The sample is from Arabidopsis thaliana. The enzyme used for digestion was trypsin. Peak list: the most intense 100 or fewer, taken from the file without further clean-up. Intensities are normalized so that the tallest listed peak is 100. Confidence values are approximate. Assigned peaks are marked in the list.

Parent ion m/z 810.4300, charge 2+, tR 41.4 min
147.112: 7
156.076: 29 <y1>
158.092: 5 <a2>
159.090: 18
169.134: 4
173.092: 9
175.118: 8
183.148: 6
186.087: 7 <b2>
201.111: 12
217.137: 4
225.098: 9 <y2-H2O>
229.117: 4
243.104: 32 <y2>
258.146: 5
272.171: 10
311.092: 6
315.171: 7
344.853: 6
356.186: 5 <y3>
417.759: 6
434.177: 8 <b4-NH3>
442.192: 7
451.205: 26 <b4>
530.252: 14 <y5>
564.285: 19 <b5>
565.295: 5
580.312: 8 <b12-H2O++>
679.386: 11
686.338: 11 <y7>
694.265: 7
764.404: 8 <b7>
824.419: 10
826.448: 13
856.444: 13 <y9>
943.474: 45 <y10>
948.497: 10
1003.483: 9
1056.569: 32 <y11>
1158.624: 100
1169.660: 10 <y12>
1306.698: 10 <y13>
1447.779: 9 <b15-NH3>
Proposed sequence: NAQHLLSGLGVSSLSH (0.99)
Mods: none; Chemical formula: C69H114N22O23; Monoisotopic mass: 1618.8427 Da; Observed mass: 1618.845 Da; Cleavage: one end was not made by the enzyme; Order not fixed by the main ion series: N1-A2, G8-L9, G10-V11